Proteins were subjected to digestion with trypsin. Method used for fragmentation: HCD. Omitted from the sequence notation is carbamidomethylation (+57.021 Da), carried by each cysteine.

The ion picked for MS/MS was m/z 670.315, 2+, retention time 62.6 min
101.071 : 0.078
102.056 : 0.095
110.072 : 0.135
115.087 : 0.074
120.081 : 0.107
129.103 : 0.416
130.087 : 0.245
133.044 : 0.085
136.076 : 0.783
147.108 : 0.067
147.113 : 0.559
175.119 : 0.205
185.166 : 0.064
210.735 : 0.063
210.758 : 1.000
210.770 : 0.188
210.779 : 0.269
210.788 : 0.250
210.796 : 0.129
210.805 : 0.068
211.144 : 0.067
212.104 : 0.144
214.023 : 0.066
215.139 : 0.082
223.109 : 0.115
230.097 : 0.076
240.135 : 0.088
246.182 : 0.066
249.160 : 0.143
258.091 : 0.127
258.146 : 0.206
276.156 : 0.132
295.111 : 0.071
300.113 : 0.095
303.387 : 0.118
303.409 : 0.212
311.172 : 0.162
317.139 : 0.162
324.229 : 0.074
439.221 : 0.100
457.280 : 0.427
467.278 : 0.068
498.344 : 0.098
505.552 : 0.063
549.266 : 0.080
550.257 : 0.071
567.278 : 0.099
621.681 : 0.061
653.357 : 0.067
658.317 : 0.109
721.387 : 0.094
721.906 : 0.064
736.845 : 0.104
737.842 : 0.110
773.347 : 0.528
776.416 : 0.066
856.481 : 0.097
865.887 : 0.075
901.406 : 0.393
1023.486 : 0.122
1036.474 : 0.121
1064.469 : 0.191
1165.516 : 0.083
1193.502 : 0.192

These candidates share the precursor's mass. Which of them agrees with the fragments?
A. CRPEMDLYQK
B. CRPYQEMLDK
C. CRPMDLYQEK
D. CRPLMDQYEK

Candidate D. Count of matched b and y ions: 4 for A, 4 for B, 8 for C and 11 for D.

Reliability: secure, 99%
Peak assignments: {"136.076": "immonium Y", "147.113": "y1", "773.347": "b6", "129.103": "y1-H2O", "901.406": "b7", "130.087": "y1-NH3", "258.146": "y2-H2O", "1193.502": "b9", "1064.469": "b8", "317.139": "b2", "276.156": "y2", "1023.486": "y8", "1036.474": "a8", "658.317": "b5", "439.221": "y3", "567.278": "y4", "102.056": "immonium E", "300.113": "b2-NH3", "133.044": "a1", "1165.516": "a9", "549.266": "y4-H2O", "101.071": "immonium Q", "550.257": "y4-NH3"}